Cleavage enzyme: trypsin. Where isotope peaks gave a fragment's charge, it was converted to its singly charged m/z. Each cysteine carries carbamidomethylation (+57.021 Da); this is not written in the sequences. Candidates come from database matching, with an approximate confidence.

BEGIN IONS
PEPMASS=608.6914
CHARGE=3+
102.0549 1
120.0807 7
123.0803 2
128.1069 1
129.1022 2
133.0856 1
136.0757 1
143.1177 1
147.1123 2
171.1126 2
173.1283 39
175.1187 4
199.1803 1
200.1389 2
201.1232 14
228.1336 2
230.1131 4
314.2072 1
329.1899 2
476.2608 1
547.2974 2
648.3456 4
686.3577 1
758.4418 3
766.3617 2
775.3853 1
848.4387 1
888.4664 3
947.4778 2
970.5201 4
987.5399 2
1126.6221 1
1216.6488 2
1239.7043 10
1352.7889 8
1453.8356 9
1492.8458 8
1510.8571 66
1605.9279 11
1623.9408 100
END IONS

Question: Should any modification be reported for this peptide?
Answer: No reportable modification.

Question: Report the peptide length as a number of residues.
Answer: It contains 16 residues.

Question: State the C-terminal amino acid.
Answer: Arginine, symbol R.

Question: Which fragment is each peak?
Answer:
| m/z | ion |
|---|---|
| 175.1187 | y(1) |
| 758.4418 | y(6) |
| 970.5201 | y(8) |
| 1126.6221 | y(9) |
| 1239.7043 | y(10) |
| 1352.7889 | y(11) |
| 1453.8356 | y(12) |
| 1510.8571 | y(13) |
| 1623.9408 | y(14) |
| 201.1232 | b(2) |
| 314.2072 | b(3) |
| 1492.8458 | y(13)-H2O |
| 1605.9279 | y(14)-H2O |
| 173.1283 | a(2) |
| 143.1177 | internal LG-CO |
| 171.1126 | internal LG |
| 102.0549 | imm(E) |

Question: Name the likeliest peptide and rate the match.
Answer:
- SILGTIIRPDEILVER (99%)

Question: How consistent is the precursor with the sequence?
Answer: +0.4 ppm, based on a calculated m/z of 608.6912.

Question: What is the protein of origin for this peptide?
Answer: polynucleotide adenylyltransferase (LOC104233121, A0A1U7X1N7, Nicotiana sylvestris), residues 399 to 414 (not unique: other genes encoding it, 1).

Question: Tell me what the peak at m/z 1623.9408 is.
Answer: The peak at m/z 1623.9408 is y(14): the last 14 residues (LGTIIRPDEILVER), charge 1+.

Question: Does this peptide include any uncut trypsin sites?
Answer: There are none.